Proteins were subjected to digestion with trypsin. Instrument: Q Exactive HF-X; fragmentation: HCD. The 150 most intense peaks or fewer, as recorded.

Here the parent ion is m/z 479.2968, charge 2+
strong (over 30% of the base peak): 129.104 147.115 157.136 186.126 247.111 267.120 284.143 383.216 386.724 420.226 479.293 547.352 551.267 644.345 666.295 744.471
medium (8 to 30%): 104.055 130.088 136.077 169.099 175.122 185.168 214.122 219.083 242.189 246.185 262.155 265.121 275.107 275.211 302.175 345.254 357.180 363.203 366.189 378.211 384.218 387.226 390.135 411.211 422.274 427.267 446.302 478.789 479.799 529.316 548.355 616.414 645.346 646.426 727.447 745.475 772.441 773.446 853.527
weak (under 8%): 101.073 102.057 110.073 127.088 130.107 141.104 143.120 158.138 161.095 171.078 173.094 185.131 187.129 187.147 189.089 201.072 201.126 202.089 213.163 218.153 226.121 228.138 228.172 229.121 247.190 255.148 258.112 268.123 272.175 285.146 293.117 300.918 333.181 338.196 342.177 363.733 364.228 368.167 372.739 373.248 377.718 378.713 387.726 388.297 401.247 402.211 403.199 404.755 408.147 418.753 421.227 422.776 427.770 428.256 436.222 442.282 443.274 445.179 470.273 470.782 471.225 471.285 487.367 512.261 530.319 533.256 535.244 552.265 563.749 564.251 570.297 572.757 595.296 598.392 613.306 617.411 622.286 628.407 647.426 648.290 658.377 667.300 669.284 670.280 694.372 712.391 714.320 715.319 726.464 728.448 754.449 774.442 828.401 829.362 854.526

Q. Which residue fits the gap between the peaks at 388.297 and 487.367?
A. A gap of 99.070 fits valine (V), residue mass 99.068.

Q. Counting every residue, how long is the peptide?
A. Residue count: 8.

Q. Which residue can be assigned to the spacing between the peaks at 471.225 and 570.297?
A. Gap 99.072: valine (V), residue mass 99.068.

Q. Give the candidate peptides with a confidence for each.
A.
1. NVQEVLKK	99%

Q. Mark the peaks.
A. 101.073 imm. Q, 102.057 imm. E, 129.104 y(1)-H2O, 130.088 y(1)-NH3, 130.107 y(1)-H2O iso1, 147.115 y(1), 186.126 a(2), 187.129 a(2) iso1, 214.122 b(2), 275.211 y(2), 357.180 int. VQE, 363.733 y(6)-H2O++, 364.228 y(6)-NH3++, 372.739 y(6)++, 388.297 y(3), 422.274 y(7)++, 422.776 y(7)++ iso1, 470.782 precursor-NH3++, 471.225 b(4), 471.285 precursor-NH3++ iso1, 479.293 precursor++, 479.799 precursor++ iso1, 487.367 y(4), 570.297 b(5), 616.414 y(5), 617.411 y(5) iso1, 726.464 y(6)-H2O, 727.447 y(6)-NH3, 728.448 y(6)-NH3 iso1, 744.471 y(6), 745.475 y(6) iso1

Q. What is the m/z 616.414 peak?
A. Ion: y(5). m/z: 616.414. Corresponds to the last 5 residues (EVLKK), charge 1+.